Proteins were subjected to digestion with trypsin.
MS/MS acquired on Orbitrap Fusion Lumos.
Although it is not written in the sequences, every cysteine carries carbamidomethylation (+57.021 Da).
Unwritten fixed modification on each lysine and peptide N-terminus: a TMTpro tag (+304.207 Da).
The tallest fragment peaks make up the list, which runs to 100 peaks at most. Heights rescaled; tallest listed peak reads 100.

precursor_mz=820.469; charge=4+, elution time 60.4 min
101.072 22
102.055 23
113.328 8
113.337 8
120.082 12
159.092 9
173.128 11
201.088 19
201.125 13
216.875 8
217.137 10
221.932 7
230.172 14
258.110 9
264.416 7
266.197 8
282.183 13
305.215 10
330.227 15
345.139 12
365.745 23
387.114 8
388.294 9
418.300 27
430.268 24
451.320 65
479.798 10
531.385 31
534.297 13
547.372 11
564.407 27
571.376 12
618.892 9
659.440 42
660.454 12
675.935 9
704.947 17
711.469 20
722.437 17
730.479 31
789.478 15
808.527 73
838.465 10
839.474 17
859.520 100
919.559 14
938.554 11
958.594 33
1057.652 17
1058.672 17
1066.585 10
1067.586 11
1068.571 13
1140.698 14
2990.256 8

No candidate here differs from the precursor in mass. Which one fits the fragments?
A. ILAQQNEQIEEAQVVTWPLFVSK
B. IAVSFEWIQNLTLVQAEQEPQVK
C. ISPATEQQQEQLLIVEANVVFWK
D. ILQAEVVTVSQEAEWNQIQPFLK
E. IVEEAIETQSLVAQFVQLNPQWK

D; ILQAEVVTVSQEAEWNQIQPFLK. b and y ion matches: 4 for A, 2 for B, 2 for C, 12 for D and 2 for E.

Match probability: 0.99
Annotation: 101.072 is immonium Q, 102.055 is immonium E, 120.082 is immonium F, 159.092 is immonium W, 173.128 is internal VT-28, 201.088 is internal AE, 201.125 is internal VT, 258.110 is internal QE, 305.215 is tag ion, 345.139 is internal SQE, 418.300 is b1, 451.320 is y1, 531.385 is b2, 547.372 is y2-17, 564.407 is y2, 659.440 is b3, 711.469 is y3, 730.479 is b4, 808.527 is y4, 839.474 is y11^2, 859.520 is b5, 919.559 is y5-17, 958.594 is b6, 1057.652 is b7, 1140.698 is b8-18